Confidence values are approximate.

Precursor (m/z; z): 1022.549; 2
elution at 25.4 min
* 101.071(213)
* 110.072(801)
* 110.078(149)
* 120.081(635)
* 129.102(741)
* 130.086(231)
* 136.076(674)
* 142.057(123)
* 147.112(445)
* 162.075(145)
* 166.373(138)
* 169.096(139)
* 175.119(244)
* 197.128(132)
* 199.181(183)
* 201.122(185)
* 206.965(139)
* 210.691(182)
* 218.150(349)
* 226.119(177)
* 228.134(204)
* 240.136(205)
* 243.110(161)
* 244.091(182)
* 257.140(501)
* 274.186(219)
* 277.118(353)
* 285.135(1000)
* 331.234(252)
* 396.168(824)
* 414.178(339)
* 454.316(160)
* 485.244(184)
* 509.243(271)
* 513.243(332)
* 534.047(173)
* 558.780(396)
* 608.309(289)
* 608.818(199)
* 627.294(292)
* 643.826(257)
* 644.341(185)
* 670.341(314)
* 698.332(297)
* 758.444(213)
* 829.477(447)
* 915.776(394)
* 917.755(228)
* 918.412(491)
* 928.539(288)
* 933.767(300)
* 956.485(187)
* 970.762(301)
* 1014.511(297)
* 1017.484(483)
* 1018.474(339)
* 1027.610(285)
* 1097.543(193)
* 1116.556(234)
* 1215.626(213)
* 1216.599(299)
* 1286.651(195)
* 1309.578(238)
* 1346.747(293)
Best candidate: HFEVNAGYVVVAALNELAK, probability 99%
Mods: none | Formula: C94H146N24O27 | Calculated mass: 2043.0789 Da | Intensity explained: 69% | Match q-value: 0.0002 | Species: Vibrio cholerae | Observed mass: 2043.083 Da
Peak labels: Imm-H (110.072); Imm-F (120.081); y1-H2O (129.102); y1-NH3 (130.086); Imm-Y (136.076); y1 (147.112); y2-NH3 (201.122); y2 (218.150); internal LN (228.134); internal NAG (243.110); internal NE (244.091); a2 (257.140); internal FE (277.118); b2 (285.135); y3 (331.234); b3-H2O (396.168); b3 (414.178); b9++ (509.243); b4 (513.243); b10++ (558.780); b11++ (608.309); b5 (627.294); b12++ (643.826); b13-H2O++ (670.341); b6 (698.332); y7 (758.444); y8 (829.477); b8 (918.412); y9 (928.539); b9 (1017.484); y10 (1027.610); b10 (1116.556); b11 (1215.626); b12 (1286.651); y13 (1346.747)

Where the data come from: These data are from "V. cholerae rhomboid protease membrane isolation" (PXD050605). The sample material stems from Vibrio cholerae O1 biovar El Tor str. N16961. Sample details: strain: N16961; material: membrane fraction; fraction: gel band 10. The peptides come from proteins digested with trypsin. Data were collected on Orbitrap Fusion Lumos.